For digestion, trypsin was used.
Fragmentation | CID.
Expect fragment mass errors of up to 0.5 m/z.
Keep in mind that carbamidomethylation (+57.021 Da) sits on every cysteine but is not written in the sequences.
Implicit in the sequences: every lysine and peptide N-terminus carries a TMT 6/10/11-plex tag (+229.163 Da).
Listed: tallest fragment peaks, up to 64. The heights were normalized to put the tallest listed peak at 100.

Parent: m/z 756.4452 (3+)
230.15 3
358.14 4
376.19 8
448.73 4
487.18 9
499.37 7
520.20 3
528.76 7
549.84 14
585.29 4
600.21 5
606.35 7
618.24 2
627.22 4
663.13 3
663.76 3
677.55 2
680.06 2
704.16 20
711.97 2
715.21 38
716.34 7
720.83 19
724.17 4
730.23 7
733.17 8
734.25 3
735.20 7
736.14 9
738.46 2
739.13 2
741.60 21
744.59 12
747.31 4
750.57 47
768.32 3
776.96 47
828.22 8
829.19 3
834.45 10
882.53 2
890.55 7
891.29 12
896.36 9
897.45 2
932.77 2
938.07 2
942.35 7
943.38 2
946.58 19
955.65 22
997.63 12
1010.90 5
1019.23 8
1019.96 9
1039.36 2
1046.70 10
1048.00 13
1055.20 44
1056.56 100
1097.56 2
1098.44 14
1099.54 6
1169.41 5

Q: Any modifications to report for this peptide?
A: No, there is none to report.

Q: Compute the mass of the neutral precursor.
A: 2266.314 Da. Working: subtract the proton mass 1.00728 from the m/z, then multiply by 3.

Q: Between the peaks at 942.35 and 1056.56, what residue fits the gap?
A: The gap comes to 114.21. The residue that fits is asparagine (N), residue mass 114.04.

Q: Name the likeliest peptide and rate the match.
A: QELDINNITTYKK - secure, 99%

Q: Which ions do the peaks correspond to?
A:
m/z 376.19: y1
m/z 733.17: y2
m/z 896.36: y3
m/z 448.73: y3++
m/z 997.63: y4
m/z 499.37: y4++
m/z 1098.44: y5
m/z 549.84: y5++
m/z 606.35: y6++
m/z 720.83: y8++
m/z 776.96: y9++
m/z 834.45: y10++
m/z 891.29: y11++
m/z 955.65: y12++
m/z 487.18: b2
m/z 600.21: b3
m/z 715.21: b4
m/z 828.22: b5
m/z 942.35: b6
m/z 1056.56: b7
m/z 528.76: b7++
m/z 1169.41: b8
m/z 585.29: b8++
m/z 946.58: b12++ or y12-H2O++
m/z 750.57: p-H2O+++
m/z 734.25: y2 M+1
m/z 829.19: b5 M+1
m/z 897.45: y3 M+1
m/z 943.38: b6 M+1
m/z 1099.54: y5 M+1

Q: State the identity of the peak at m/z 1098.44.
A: The ion y5 gives the peak at m/z 1098.44; it corresponds to the last 5 residues (TTYKK), charge 1+.